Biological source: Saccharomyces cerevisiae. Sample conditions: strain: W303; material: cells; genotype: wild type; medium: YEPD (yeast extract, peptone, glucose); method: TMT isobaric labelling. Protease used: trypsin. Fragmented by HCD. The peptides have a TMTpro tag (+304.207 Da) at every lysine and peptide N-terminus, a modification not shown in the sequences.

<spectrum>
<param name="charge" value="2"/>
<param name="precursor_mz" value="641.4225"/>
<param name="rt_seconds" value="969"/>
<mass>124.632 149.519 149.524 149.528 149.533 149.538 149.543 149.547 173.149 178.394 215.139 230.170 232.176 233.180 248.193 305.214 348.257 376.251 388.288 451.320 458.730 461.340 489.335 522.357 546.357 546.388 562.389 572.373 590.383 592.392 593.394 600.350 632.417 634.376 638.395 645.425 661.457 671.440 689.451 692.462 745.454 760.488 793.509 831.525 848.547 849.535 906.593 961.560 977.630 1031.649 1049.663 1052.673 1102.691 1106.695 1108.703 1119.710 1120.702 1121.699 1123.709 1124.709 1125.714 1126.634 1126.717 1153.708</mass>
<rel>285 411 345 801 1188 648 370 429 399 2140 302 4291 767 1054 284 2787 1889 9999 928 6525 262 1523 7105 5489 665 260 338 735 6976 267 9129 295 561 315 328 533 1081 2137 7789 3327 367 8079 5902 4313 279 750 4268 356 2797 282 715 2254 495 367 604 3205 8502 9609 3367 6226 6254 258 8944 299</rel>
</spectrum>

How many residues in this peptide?
Its length is 7 residues.

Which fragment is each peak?
* 451.320 = y_1 +K
* 522.357 = y_2 +A
* 593.394 = y_3 +A
* 692.462 = y_4 +V
* 793.509 = y_5 +T
* 906.593 = y_6 +I
* 376.251 = b_1 +A
* 489.335 = b_2 +I
* 590.383 = b_3 +T
* 689.451 = b_4 +V
* 760.488 = b_5 +A
* 831.525 = b_6 +A
* 572.373 = b_3-H2O
* 671.440 = b_4-H2O
* 348.257 = a_1
* 461.340 = a_2
* 562.389 = a_3
* 661.457 = a_4
* 632.417 = precursor-H2O^2
* 215.139 = internal IT
* 305.214 = cleaved tag

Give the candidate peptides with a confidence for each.
AITVAAK
P(correct): 99%
Close rivals: n/a

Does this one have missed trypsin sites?
It has none.

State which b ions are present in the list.
b1, b2, b3, b4, b5 and b6.

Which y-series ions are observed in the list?
y1, y2, y3, y4, y5 and y6.